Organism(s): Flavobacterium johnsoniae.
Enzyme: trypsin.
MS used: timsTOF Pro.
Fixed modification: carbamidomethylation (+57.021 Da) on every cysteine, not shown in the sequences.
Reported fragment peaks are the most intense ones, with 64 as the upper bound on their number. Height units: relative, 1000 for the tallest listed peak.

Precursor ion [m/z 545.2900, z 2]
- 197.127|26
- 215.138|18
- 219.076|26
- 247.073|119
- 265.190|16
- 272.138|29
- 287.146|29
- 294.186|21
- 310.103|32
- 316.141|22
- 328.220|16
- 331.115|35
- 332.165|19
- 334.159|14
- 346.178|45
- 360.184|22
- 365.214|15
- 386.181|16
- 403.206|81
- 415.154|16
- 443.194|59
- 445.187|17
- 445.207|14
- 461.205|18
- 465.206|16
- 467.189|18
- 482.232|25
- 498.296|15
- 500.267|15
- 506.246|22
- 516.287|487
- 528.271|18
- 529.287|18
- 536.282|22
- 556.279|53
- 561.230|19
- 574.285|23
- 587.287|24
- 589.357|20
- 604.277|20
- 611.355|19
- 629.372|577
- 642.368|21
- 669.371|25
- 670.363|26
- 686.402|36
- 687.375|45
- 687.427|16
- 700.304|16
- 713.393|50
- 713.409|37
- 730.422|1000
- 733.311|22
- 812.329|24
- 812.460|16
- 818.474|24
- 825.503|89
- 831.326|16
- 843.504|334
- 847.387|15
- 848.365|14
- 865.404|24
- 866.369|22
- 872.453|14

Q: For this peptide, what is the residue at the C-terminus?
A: It is arginine (R).

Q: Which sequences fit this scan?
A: DMITLLNNR 99%

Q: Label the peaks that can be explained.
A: internal IT-18 = 197.127 | internal IT = 215.138 | a2 = 219.076 | b2 = 247.073 | y2-17 = 272.138 | internal ITL = 328.220 | a3 = 332.165 | internal MIT = 346.178 | y3-17 = 386.181 | y3 = 403.206 | b4-18 = 443.194 | b4 = 461.205 | y4 = 516.287 | parent-18^2+ = 536.282 | b5-18 = 556.279 | b5 = 574.285 | y5 = 629.372 | b6-18 = 669.371 | b6 = 687.375 | y6-17 = 713.393 | y6 = 730.422 | y7-18 = 825.503 | y7 = 843.504